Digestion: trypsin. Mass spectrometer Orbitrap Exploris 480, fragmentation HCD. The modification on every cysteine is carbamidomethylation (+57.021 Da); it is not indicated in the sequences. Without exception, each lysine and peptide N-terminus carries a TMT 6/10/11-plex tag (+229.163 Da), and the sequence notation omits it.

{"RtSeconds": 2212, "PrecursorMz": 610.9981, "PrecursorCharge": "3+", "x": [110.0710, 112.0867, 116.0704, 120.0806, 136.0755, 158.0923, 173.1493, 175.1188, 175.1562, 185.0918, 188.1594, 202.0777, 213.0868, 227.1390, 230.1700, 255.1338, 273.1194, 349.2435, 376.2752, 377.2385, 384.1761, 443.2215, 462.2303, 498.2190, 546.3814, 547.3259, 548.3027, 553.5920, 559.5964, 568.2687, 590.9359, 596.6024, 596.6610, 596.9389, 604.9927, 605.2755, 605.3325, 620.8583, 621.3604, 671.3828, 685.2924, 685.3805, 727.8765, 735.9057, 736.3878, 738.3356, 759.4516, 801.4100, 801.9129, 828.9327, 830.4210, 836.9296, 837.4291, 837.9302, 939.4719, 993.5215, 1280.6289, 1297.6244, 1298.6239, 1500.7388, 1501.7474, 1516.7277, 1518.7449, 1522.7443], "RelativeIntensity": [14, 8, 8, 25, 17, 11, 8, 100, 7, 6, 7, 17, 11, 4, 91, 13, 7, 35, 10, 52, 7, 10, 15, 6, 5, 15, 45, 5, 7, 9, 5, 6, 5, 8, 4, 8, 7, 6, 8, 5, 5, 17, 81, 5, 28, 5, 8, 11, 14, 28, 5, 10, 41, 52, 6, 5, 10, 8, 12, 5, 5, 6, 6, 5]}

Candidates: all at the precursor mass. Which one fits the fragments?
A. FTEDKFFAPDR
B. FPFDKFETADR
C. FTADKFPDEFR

B
b and y ion matches: 4 for A, 13 for B and 4 for C.

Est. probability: 99%
Interpreted peaks:
| m/z | ion |
|---|---|
| 112.0867 | Imm-R-NH3 |
| 120.0806 | Imm-F |
| 158.0923 | y1-NH3 |
| 175.1188 | y1 |
| 230.1700 | tag ion |
| 273.1194 | y2-NH3 |
| 349.2435 | a1 |
| 377.2385 | b1 |
| 462.2303 | y4 |
| 547.3259 | b5++ |
| 548.3027 | y7++ |
| 604.9927 | precursor-H2O+++ |
| 605.3325 | precursor-H2O+++ 13C |
| 620.8583 | b6++ |
| 621.3604 | b3 |
| 685.3805 | b7++ |
| 727.8765 | y10++ |
| 735.9057 | b8++ |
| 736.3878 | b4 |
| 738.3356 | y6 |
| 828.9327 | b10++ |
| 993.5215 | internal PFDKFE |